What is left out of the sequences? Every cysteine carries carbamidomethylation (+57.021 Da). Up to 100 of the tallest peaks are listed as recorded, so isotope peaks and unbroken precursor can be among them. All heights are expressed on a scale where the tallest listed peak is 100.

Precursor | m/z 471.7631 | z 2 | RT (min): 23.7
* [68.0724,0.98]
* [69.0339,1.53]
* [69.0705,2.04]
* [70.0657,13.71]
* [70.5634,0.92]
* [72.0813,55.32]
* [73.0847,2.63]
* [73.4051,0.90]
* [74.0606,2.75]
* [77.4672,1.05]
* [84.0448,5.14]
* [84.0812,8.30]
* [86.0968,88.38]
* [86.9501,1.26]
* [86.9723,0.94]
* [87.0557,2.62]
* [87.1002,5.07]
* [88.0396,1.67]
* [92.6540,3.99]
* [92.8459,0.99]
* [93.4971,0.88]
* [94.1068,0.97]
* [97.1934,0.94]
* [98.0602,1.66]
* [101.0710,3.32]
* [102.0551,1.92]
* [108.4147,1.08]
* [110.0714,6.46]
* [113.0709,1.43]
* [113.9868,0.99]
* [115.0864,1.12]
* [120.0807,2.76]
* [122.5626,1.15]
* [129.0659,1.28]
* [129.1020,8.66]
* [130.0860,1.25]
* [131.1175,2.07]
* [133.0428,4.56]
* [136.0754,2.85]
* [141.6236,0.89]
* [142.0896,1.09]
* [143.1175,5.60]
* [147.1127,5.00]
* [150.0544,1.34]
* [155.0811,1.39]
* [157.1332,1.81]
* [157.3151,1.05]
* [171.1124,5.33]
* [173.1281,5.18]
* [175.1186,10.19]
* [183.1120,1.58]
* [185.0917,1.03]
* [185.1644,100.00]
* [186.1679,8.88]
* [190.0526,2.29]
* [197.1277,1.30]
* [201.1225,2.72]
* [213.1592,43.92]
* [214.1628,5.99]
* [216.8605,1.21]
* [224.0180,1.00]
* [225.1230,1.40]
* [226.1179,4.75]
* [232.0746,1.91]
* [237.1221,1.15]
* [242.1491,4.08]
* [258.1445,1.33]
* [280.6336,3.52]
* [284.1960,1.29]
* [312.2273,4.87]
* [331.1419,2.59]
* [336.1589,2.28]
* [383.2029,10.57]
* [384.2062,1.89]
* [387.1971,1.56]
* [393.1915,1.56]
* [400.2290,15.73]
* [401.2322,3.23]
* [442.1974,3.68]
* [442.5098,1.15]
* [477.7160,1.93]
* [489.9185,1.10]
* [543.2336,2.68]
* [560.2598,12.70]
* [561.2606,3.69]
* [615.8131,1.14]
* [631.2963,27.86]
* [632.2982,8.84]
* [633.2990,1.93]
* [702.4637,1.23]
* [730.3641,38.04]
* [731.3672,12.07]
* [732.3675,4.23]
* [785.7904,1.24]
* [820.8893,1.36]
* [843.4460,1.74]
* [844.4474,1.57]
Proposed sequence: VIVACPQR
Estimated confidence: confident
Also possible: none found
Modifications: only the fixed ones
Elemental formula: C40H71N13O11S
Mass error: -0.0 ppm
Bond coverage: 6 of 7
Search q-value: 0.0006
Protein match: Acylamino-acid-releasing enzyme (apeh, A0A671UZN5)
Protein's organism: Sparus aurata
Observed mass: 941.512 Da
Stretches of unproven order: P6-Q7
What each peak is:
  70.0657 imm. P
  72.0813 imm. V
  73.0847 imm. V isotope
  84.0448 imm. Q-NH3
  86.0968 imm. L/I
  101.0710 imm. Q
  133.0428 imm. C(cam)
  143.1175 int(VA-CO)
  171.1124 int(VA)
  175.1186 y1
  185.1644 a2
  186.1679 a2 isotope
  213.1592 b2
  214.1628 b2 isotope
  226.1179 int(PQ)
  232.0746 int(AC)
  280.6336 y4++
  284.1960 int(IVA)
  312.2273 b3
  331.1419 int(VAC)
  383.2029 y3-NH3
  384.2062 y3-NH3 isotope
  400.2290 y3
  401.2322 y3 isotope
  543.2336 y4-NH3
  560.2598 y4
  561.2606 y4 isotope
  631.2963 y5
  632.2982 y5 isotope
  633.2990 y5 2nd isotope
  730.3641 y6
  731.3672 y6 isotope
  732.3675 y6 2nd isotope
  843.4460 y7
  844.4474 y7 isotope

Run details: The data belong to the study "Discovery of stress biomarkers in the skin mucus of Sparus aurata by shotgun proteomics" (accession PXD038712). Sampled organism(s): Sparus aurata. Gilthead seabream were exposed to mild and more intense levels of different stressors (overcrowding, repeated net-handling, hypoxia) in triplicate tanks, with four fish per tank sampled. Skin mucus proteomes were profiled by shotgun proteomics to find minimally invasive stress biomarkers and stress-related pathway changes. Conditions of this sample: material: skin mucus; treatment: hypoxia. Digestion was done with trypsin. Instrument of acquisition: Q Exactive.